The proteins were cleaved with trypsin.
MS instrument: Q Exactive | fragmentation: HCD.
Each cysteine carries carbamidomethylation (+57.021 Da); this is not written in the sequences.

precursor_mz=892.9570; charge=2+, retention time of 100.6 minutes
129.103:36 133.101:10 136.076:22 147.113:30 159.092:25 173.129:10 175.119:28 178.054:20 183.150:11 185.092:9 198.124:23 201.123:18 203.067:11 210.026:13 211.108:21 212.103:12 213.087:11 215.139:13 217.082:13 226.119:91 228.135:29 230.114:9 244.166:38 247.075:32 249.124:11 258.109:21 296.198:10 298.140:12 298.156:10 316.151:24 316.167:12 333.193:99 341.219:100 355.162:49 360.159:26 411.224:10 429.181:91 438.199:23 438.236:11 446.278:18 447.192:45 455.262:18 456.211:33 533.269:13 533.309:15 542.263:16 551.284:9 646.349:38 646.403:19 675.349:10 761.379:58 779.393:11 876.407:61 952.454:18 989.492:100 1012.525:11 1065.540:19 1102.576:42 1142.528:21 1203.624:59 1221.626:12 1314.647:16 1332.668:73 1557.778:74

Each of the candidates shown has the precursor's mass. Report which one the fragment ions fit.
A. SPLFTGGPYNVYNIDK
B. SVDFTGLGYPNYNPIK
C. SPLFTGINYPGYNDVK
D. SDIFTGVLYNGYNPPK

The answer is D. Compare the matched b and y ions: 2 for A, 3 for B, 2 for C and 11 for D.

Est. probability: 0.90
Peak labels:
129.10 → y1-H2O
136.08 → Y immonium
147.11 → y1
203.07 → b2
244.17 → y2
298.14 → b3-H2O
316.15 → b3
341.22 → y3
438.24 → y4-NH3
455.26 → y4
533.27 → y9^2
675.35 → y6
952.45 → y8
1065.54 → y9
1221.63 → y11